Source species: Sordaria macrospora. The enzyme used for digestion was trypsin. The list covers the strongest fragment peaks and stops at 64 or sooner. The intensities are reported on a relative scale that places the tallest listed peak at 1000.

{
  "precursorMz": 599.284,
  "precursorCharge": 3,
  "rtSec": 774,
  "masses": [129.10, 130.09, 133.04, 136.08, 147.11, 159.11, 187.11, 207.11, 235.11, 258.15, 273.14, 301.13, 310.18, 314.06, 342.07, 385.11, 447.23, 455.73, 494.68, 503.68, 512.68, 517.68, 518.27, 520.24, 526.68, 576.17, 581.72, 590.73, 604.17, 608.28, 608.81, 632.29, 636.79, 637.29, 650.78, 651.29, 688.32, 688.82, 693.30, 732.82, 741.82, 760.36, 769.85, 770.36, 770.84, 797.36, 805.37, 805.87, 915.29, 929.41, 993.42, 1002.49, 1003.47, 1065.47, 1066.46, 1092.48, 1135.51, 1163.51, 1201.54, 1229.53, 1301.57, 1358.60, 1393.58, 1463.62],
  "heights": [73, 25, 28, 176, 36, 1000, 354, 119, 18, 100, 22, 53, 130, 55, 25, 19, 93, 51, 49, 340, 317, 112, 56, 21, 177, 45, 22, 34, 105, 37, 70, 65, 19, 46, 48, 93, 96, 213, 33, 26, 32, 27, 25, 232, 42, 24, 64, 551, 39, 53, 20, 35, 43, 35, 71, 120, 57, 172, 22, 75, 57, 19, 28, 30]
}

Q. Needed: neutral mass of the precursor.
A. From (m/z − 1.00728) × 3 we get 1794.830 Da.

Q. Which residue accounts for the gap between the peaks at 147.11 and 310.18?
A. The interval measures 163.07 and matches tyrosine (Y), residue mass 163.06.

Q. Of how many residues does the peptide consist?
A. Peptide length = 15 residues.

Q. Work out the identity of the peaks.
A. 147.11 y1, 310.18 y2, 447.23 y3, 518.27 y4, 1002.49 y8, 688.32 y11²⁺, 769.85 y12²⁺, 805.37 y13²⁺, 187.11 b2, 258.15 b3, 129.10 y1-H2O, 130.09 y1-NH3, 1358.60 y11-NH3, 159.11 a2, 133.04 imm. C(cam), 136.08 imm. Y

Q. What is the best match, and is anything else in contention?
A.
  SVAYC[Carbamidomethyl]GRPC[Carbamidomethyl]QVAHYK (secure)

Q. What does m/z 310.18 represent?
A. The peak at m/z 310.18 is y2: the last 2 residues (YK), charge 1+.

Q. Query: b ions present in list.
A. b2 and b3.

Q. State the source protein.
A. Suppressor of anucleate metulae protein B (SMACR_06115, A0A8S9A2U7), residues 440 to 454.

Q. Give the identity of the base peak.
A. m/z 159.11 is assigned as a2, that is, the first 2 residues (SV), charge 1+, minus CO.